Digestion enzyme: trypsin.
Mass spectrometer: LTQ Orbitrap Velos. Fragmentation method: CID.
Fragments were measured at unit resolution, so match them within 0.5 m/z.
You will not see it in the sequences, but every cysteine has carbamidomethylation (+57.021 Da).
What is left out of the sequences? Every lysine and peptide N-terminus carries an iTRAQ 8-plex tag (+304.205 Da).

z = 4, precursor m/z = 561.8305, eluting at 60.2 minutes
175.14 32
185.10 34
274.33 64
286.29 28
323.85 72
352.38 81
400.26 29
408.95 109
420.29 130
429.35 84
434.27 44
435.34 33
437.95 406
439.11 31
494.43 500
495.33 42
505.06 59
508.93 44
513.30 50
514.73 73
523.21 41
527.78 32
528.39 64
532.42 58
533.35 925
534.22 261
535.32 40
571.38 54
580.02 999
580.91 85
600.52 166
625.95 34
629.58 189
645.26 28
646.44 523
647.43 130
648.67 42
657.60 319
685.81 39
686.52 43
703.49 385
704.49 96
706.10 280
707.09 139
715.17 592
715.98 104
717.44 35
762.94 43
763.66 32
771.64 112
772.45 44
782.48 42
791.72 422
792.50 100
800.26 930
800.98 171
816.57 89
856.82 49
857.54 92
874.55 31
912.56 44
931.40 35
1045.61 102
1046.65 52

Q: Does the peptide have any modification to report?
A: The answer is no.

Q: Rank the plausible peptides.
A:
- DLIGIDNLVIPGREFIR (confidence 99%)

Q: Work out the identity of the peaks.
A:
* 175.14 = y1
* 352.38 = b4 2+
* 408.95 = b5 2+
* 420.29 = b1
* 437.95 = y7 2+
* 494.43 = y8 2+
* 533.35 = b2
* 534.22 = b2 13C
* 580.02 = b8 2+
* 600.52 = y10 2+
* 629.58 = b9 2+
* 646.44 = b3
* 647.43 = b3 13C
* 657.60 = y11 2+
* 703.49 = b4
* 704.49 = b4 13C
* 706.10 = y12-H2O 2+
* 715.17 = y12 2+
* 771.64 = y13 2+
* 800.26 = y14 2+
* 816.57 = b5
* 857.54 = y7-NH3
* 874.55 = y7
* 1045.61 = b7
* 1046.65 = b7 13C

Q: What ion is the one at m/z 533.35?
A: At m/z 533.35: b2, corresponding to the first 2 residues (DL), charge 1+.

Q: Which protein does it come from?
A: FERM, ARHGEF and pleckstrin domain-containing protein 1 (Farp1, F1LYQ8, Rattus norvegicus), residues 750 to 766.

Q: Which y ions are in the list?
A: y1, y7, y8, y10, y11, y12, y13 and y14.

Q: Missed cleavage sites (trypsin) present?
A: 1; cleavage was missed after R13.